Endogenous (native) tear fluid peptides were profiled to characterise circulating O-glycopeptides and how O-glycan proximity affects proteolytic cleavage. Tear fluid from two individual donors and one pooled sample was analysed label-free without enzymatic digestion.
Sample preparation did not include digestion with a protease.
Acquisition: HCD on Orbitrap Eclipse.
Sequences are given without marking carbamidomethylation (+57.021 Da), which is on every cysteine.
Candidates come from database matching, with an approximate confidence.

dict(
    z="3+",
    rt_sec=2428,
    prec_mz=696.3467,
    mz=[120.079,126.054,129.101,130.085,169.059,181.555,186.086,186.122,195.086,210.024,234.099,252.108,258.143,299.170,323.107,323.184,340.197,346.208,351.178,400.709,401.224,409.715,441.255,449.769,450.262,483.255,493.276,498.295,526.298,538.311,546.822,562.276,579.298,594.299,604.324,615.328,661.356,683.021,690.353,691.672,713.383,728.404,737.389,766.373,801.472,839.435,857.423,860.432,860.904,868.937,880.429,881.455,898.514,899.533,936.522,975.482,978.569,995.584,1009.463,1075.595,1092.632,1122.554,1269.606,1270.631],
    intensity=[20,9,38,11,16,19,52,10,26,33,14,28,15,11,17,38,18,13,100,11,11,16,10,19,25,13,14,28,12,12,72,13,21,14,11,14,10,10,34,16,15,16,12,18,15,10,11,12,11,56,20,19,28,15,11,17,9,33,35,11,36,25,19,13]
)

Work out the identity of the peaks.
346.208 is y3; 493.276 is y4; 766.373 is y7; 880.429 is y8; 1009.463 is y9; 1122.554 is y10; 1269.606 is y11; 868.937 is y16^2+; 975.482 is y19^2+; 195.086 is b2; 252.108 is b3; 351.178 is b4; 562.276 is b7; 409.715 is b9^2+; 483.255 is b10^2+; 604.324 is b12^2+; 129.101 is y1-H2O; 130.085 is y1-NH3; 258.143 is y2-NH3; 860.432 is y16-NH3^2+; 234.099 is b3-H2O; 400.709 is b9-H2O^2+; 323.184 is a4; 690.353 is prec-H2O^3+; 186.122 is int. GK; 340.197 is int. PGGK; 615.328 is int. PGGKQF; 120.079 is Imm-F

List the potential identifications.
1. HGGVPGGKQFIENGSEFAQK | confident, 99%